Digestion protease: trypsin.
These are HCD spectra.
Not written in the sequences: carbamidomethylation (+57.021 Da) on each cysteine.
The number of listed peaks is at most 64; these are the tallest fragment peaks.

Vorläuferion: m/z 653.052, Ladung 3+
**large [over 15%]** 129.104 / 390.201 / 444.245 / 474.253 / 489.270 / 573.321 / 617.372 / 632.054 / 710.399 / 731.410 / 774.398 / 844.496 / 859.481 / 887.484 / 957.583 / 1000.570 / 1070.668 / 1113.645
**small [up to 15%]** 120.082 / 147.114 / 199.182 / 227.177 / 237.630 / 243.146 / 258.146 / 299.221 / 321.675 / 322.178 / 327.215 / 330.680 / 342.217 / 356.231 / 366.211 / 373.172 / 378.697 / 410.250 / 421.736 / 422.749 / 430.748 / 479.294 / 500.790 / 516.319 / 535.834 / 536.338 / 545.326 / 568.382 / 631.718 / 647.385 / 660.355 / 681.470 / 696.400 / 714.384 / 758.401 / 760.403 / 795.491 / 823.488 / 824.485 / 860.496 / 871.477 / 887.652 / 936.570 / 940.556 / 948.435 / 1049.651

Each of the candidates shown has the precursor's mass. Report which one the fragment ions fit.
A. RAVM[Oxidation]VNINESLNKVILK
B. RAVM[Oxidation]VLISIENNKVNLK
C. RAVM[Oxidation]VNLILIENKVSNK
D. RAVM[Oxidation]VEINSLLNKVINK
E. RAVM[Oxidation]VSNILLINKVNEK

Candidate E, RAVM[Oxidation]VSNILLINKVNEK. Tally of matched b and y ions: 5 for A, 5 for B, 5 for C, 5 for D and 24 for E.

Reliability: 99%
Peaks accounted for: 147.114 -> y1; 390.201 -> y3; 489.270 -> y4; 617.372 -> y5; 731.410 -> y6; 366.211 -> y6++; 844.496 -> y7; 422.749 -> y7++; 957.583 -> y8; 479.294 -> y8++; 1070.668 -> y9; 535.834 -> y9++; 327.215 -> b3; 474.253 -> b4; 237.630 -> b4++; 573.321 -> b5; 660.355 -> b6; 330.680 -> b6++; 774.398 -> b7; 887.484 -> b8; 444.245 -> b8++; 1000.570 -> b9; 500.790 -> b9++; 1113.645 -> b10; 129.104 -> y1-H2O; 258.146 -> y2-H2O; 373.172 -> y3-NH3; 714.384 -> y6-NH3; 940.556 -> y8-NH3; 321.675 -> b6-H2O++; 710.399 -> b7-CH4SO; 378.697 -> b7-H2O++; 823.488 -> b8-CH4SO; 936.570 -> b9-CH4SO; 1049.651 -> b10-CH4SO; 299.221 -> a3; 545.326 -> a5; 631.718 -> prec-CH4SO+++; 199.182 -> int IL-CO; 227.177 -> int IL; 243.146 -> int NK; 342.217 -> int NKV; 356.231 -> int INK; 536.338 -> y9++ iso1; 632.054 -> prec-CH4SO+++ iso1